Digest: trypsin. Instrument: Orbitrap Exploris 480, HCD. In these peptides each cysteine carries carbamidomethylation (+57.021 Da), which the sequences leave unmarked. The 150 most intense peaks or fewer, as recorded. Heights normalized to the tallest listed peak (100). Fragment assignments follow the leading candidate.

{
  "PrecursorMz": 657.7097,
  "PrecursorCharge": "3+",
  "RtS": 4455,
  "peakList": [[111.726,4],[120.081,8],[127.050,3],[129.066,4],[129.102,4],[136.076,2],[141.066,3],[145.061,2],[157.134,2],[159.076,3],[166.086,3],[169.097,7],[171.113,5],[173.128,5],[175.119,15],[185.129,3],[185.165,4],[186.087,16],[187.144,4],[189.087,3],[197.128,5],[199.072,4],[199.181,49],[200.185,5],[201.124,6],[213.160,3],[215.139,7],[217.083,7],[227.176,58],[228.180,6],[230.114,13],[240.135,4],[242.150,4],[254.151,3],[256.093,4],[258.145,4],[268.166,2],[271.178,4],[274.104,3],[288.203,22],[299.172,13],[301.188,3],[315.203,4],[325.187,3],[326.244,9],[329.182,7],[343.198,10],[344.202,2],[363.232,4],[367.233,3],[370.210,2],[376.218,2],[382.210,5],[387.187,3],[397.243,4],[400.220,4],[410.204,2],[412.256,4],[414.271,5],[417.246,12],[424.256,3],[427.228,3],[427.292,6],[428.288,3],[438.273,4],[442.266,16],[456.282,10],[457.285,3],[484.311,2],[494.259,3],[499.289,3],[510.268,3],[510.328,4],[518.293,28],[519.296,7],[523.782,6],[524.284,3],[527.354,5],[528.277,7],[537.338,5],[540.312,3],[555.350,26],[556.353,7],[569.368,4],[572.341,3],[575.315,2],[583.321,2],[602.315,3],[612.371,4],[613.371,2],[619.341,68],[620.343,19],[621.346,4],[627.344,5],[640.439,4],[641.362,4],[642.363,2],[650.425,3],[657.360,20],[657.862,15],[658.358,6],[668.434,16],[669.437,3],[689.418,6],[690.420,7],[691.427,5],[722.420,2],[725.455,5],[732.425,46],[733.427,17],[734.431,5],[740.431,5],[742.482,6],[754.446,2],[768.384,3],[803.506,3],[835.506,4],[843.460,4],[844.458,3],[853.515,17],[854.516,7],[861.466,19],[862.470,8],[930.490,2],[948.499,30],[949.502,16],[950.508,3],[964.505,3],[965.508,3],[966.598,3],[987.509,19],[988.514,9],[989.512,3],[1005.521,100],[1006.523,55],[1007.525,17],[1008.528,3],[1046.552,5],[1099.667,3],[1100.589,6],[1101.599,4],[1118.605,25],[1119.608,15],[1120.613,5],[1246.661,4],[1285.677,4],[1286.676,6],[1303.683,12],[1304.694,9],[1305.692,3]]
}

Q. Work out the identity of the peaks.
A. 127.05 is int(GS-H2O) | 129.07 is int(GA) | 141.07 is int(TG-H2O) | 145.06 is int(GS) | 157.13 is int(AL-CO) | 159.08 is int(TG) | 171.11 is int(LG) | 173.13 is int(VT-CO) | 175.12 is y1 | 185.13 is int(AL) | 185.17 is int(LV-CO) | 186.09 is int(GQ) | 187.14 is int(LT-CO) | 189.09 is int(SE-CO) | 197.13 is int(LT-H2O) | 199.07 is int(SE-H2O) | 199.18 is a2 | 200.19 is a2 13C | 201.12 is int(VT) | 213.16 is int(LV) | 215.14 is int(LT) | 217.08 is int(SE) | 227.18 is b2 | 228.18 is b2 13C | 230.11 is int(TGA) | 240.14 is int(VTG-H2O) | 242.15 is int(QI) | 256.09 is int(GSE-H2O) | 258.15 is int(VTG) | 271.18 is y2-NH3 | 274.10 is int(GSE) | 288.20 is y2 | 299.17 is int(LGQ) | 326.24 is b3 | 329.18 is int(VTGA) | 343.20 is int(TGAL) | 344.20 is int(TGAL) 13C | 370.21 is int(ALGQ) | 387.19 is int(IGSE) | 400.22 is y3-NH3 | 412.26 is int(LGQI) | 417.25 is y3 | 427.29 is b4 | 484.31 is b5 | 494.26 is y9-H2O²⁺ | 518.29 is y4 | 519.30 is y4 13C | 527.35 is a6 | 537.34 is b6-H2O | 555.35 is b6 | 556.35 is b6 13C | 602.32 is y5-NH3 | 619.34 is y5 | 620.34 is y5 13C | 621.35 is y5 13C2 | 640.44 is a7 | 650.43 is b7-H2O | 668.43 is b7 | 669.44 is b7 13C | 725.46 is b8 | 732.43 is y6 | 733.43 is y6 13C | 734.43 is y6 13C2 | 835.51 is b9-H2O | 843.46 is y7-H2O | 844.46 is y7-H2O 13C | 853.52 is b9 | 854.52 is b9 13C | 861.47 is y7 | 862.47 is y7 13C | 930.49 is y8-H2O | 948.50 is y8 | 949.50 is y8 13C | 950.51 is y8 13C2 | 966.60 is b10 | 987.51 is y9-H2O | 988.51 is y9-H2O 13C | 989.51 is y9-H2O 13C2 | 1005.52 is y9 | 1006.52 is y9 13C | 1007.53 is y9 13C2 | 1008.53 is y9 13C3 | 1100.59 is y10-H2O | 1101.60 is y10-H2O 13C | 1118.61 is y10 | 1119.61 is y10 13C | 1120.61 is y10 13C2 | 1246.66 is y11 | 1285.68 is y12-H2O | 1286.68 is y12-H2O 13C | 1303.68 is y12 | 1304.69 is y12 13C | 1305.69 is y12 13C2

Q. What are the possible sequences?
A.
* ILVTGALGQIGSELTTELR	99%

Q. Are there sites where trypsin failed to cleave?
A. No.

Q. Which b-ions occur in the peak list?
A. b2, b3, b4, b5, b6, b7, b8, b9 and b10.

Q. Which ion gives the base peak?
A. The signal at m/z 1005.521 is annotated y9: the last 9 residues (GSELTTELR), charge 1+.

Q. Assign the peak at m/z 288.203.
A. Peak m/z 288.203 -> y2: the last 2 residues (LR), charge 1+.